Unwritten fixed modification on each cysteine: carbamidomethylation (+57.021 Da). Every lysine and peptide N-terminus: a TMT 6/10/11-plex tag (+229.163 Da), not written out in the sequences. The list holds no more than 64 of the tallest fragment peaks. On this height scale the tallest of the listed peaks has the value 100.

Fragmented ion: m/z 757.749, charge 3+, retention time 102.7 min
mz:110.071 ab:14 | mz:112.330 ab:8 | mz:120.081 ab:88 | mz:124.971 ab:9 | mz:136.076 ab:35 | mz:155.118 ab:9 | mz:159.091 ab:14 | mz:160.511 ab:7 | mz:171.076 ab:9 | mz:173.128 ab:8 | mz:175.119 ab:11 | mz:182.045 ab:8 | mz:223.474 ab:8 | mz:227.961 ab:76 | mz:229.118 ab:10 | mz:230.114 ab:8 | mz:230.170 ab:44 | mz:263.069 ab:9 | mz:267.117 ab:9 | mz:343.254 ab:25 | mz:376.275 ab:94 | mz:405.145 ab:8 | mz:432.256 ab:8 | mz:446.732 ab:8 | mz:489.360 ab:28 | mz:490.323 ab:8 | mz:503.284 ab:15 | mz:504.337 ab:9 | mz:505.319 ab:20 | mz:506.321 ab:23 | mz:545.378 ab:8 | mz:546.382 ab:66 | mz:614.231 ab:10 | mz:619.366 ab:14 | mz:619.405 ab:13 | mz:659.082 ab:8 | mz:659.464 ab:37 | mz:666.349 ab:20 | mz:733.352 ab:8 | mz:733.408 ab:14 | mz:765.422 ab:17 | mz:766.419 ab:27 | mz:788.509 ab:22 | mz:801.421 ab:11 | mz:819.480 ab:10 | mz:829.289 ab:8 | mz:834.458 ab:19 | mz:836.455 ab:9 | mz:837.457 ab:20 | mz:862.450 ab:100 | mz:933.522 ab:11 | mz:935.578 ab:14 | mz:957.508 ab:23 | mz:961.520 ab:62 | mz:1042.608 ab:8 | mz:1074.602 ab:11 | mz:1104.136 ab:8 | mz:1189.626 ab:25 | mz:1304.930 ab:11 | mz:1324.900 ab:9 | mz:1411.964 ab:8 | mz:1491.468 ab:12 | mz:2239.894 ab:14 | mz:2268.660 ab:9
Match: IFENEVLDM[Oxidation]FELGIK
Conf.: 99%
Share of listed intensity explained: 54%; Bonds covered: 14 of 14; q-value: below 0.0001; Precursor neutral mass: 2270.225 Da; Order not fixed by the main ion series: none
Ion assignments: 376.28 [y(1)]; 489.36 [y(2)]; 546.38 [y(3)]; 659.46 [y(4)]; 788.51 [y(5)]; 935.58 [y(6)]; 343.25 [b(1)]; 490.32 [b(2)]; 619.37 [b(3)]; 733.41 [b(4)]; 862.45 [b(5)]; 961.52 [b(6)]; 1074.60 [b(7)]; 1189.63 [b(8)]; 834.46 [a(5)]; 933.52 [a(6)]; 229.12 [int. EV]; 263.07 [int. DM[Oxidation]]; 120.08 [imm(F)]; 230.17 [tag ion]

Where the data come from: The sample comes from Drosophila melanogaster. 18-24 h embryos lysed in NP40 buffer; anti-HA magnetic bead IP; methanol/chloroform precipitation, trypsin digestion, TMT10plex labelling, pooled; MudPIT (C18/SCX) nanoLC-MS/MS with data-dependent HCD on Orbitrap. Conditions of this sample: material: embryos; time: 18-24 h after egg laying; extract: anti-HA immunoprecipitation; mixed conditions: BRWD3-HA IP and Oregon-R control IP, 3 replicates each. Peptides were produced with trypsin as the protease. Peptides were fragmented with HCD and the spectra were recorded on Orbitrap Fusion.